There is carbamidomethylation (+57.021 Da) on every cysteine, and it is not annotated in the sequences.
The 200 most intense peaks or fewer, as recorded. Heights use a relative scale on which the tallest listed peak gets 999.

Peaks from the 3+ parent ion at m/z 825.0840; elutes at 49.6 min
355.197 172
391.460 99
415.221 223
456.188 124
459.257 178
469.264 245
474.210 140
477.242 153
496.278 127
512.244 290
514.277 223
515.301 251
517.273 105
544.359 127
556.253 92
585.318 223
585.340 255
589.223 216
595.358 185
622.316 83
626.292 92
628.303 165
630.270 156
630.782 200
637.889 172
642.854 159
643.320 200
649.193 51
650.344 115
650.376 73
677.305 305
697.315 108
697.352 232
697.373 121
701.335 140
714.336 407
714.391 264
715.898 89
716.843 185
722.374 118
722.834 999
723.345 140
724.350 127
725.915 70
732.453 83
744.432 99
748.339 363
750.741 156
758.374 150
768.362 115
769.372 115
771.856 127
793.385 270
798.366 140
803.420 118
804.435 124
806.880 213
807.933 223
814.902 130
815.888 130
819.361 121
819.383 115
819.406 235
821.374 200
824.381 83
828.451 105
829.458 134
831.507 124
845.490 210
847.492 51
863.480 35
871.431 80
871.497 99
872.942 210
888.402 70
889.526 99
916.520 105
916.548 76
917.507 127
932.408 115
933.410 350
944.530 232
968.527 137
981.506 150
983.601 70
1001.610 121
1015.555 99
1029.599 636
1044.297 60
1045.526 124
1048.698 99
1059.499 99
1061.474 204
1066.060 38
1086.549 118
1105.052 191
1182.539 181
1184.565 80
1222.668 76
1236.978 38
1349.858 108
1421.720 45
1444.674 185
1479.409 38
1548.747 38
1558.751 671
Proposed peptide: LATEVFALALPATNQNAACAAAER
Confidence: 99%
Could also be: none found
Modifications: only the fixed ones
Molecular formula: C106H173N31O35S
Calculated mass: 2472.2431 Da
Explained intensity: 32%
Bonds covered: 12 of 23
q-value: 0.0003
Protein: Cyclic di-GMP effector protein PopA (popA, A0A0H3C8I4)
Protein's organism: Caulobacter vibrioides
Measured neutral mass: 2472.230 Da
Labelled peaks: 517.273 [y5], 677.305 [y6 +C], 748.339 [y7 +A], 819.383 [y8 +A], 933.410 [y9 +N], 1061.474 [y10 +Q], 1444.674 [y14], 722.834 [y14^2], 814.902 [y16^2 +AL], 871.431 [y17^2 +L], 415.221 [b4], 514.277 [b5 +V], 845.490 [b8 +FAL], 916.520 [b9 +A], 1029.599 [b10 +L], 630.270 [y12-17^2], 496.278 [b5-18], 714.391 [b7-18], 1001.610 [a10], 819.406 [prec-17^3], 512.244 [int. PATNQ], 626.292 [int. PATNQN]

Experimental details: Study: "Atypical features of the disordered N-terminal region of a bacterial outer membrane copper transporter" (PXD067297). The material is from Caulobacter vibrioides NA1000. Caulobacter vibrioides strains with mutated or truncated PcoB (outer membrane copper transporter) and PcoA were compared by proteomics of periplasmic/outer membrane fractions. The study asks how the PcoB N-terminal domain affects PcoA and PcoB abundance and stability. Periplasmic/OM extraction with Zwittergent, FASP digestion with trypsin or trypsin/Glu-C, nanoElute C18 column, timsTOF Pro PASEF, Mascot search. Sample conditions: strain: NA1000; medium: PYE. The peptides result from digestion with trypsin. The mass spectrometer used for acquisition was timsTOF Pro.